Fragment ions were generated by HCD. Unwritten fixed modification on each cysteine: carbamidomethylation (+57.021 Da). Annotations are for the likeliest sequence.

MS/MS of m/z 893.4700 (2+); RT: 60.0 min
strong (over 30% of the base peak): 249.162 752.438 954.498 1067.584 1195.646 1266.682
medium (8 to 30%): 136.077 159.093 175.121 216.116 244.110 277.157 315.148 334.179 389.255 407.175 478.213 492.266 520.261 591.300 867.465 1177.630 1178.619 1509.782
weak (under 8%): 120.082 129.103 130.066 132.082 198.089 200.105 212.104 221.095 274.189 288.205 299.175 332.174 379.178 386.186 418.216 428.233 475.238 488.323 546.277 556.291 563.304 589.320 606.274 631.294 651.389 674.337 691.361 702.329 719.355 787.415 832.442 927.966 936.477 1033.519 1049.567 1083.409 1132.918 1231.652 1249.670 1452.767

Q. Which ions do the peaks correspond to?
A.
175.121: y1 +R
288.205: y2 +L
389.255: y3 +T
488.323: y4 +V
651.389: y5 +Y
752.438: y6 +T
867.465: y7 +D
954.498: y8 +S
1067.584: y9 +L
1195.646: y10 +Q
1266.682: y11 +A
1452.767: y12 +W
1509.782: y13 +G
277.157: b2 +LY
334.179: b3 +G
520.261: b4 +W
591.300: b5 +A
719.355: b6 +Q
832.442: b7 +L
1049.567: y9-H2O
1177.630: y10-H2O
1178.619: y10-NH3
589.320: y10-H2O++
702.329: b6-NH3
249.162: a2
492.266: a4
563.304: a5
691.361: a6
200.105: internal AQ
216.116: internal GW-CO
221.095: internal YG
244.110: internal GW
315.148: internal GWA
386.186: internal WAQ
407.175: internal YGW
478.213: internal YGWA
136.077: Imm-Y
159.093: Imm-W

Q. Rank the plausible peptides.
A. LYGWAQLSDTYVTLR [99%]

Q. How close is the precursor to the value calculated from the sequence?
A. Calc. m/z 893.4621, error +8.8 ppm.

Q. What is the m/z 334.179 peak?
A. The signal at m/z 334.179 is annotated b3: the first 3 residues (LYG), charge 1+.